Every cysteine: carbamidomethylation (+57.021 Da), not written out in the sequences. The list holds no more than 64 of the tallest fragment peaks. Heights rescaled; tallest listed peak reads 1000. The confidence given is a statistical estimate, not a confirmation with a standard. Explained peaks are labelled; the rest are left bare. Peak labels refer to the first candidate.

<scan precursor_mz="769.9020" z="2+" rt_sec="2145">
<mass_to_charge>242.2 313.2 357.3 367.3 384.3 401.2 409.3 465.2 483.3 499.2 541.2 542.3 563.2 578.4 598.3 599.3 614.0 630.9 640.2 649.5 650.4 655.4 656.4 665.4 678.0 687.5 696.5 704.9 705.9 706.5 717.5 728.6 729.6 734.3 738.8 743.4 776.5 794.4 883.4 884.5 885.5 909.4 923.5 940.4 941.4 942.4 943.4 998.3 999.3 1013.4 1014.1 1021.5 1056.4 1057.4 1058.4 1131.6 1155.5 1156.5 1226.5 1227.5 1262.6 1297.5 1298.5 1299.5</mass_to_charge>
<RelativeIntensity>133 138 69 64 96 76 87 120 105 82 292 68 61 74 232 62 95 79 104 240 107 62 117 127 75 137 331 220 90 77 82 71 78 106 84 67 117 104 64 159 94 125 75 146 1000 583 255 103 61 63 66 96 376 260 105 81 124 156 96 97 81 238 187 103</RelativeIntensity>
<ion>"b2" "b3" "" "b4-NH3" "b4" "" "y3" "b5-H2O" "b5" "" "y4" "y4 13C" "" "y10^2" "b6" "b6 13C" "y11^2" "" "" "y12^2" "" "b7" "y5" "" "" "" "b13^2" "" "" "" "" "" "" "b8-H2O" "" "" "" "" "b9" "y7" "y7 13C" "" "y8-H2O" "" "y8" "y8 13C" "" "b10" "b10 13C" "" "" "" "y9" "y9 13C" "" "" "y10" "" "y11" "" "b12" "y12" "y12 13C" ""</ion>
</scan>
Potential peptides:
1) LQAAVDGPMDK(+4)K(+4)EE - 99%
PTMs: a SILAC label on K11 and a SILAC label on K12 | Molecular formula: C64H99[2H]8N17O24S | Calculated monoisotopic mass: 1537.7898 Da | Error: -0.2 ppm | Cleavages seen: 11 of 13 | Protein match: B-cell receptor-associated protein 31 (BCAP31, P51572) | Taxon: Homo sapiens | Order not fixed by the main ion series: L1-Q2, P8-M9

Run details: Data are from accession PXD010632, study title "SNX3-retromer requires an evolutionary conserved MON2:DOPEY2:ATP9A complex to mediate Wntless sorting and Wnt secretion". Organism: Homo sapiens. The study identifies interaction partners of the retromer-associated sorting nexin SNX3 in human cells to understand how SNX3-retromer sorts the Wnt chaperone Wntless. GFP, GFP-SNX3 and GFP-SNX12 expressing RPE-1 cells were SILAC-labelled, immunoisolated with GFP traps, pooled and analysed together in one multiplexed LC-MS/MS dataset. Conditions of this sample: strain: RPE-1; material: cell lysate; extract: GFP nanotrap immunoprecipitation; silac channels: GFP (light), GFP-SNX3 (medium), GFP-SNX12 (heavy). Proteins were cut into peptides with trypsin. Peptides were fragmented with CID and the spectra were recorded on LTQ Orbitrap Velos. The fragment scans are low resolution (about ±0.5 m/z).